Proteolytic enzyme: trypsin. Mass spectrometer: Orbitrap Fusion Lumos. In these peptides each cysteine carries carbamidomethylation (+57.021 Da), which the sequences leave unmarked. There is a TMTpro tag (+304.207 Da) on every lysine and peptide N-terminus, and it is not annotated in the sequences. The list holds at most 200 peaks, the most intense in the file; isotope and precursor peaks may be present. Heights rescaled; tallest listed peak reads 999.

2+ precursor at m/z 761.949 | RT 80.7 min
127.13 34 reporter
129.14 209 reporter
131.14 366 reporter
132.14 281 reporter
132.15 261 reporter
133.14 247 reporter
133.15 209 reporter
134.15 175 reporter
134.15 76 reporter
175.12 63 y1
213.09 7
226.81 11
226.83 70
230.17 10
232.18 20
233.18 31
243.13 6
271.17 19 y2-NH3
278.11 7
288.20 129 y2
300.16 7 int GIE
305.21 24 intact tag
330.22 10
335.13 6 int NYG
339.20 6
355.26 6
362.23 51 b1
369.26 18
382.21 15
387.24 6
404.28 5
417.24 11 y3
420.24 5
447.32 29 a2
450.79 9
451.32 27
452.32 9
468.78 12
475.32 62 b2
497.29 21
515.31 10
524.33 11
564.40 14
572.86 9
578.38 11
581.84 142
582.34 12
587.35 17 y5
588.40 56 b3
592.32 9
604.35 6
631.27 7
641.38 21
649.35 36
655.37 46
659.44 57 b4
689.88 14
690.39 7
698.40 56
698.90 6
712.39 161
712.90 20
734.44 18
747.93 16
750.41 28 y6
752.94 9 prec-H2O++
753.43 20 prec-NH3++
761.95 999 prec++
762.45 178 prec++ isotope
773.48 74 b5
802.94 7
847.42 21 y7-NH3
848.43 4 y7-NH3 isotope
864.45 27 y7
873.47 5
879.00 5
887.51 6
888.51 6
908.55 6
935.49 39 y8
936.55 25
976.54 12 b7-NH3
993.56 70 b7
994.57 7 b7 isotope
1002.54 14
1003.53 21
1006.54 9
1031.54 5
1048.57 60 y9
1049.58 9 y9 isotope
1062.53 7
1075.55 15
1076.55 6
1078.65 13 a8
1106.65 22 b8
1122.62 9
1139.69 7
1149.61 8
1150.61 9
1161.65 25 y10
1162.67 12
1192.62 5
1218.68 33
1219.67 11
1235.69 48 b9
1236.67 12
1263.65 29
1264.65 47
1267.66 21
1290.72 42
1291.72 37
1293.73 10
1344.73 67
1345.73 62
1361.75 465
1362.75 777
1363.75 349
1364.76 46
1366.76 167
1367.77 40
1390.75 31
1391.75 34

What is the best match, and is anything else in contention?
GILANYGIELR
Posterior probability: 0.99

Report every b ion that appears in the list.
b1, b2, b3, b4, b5, b7, b8 and b9.

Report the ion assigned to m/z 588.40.
m/z 588.40 represents b3, namely the first 3 residues (GIL), charge 1+.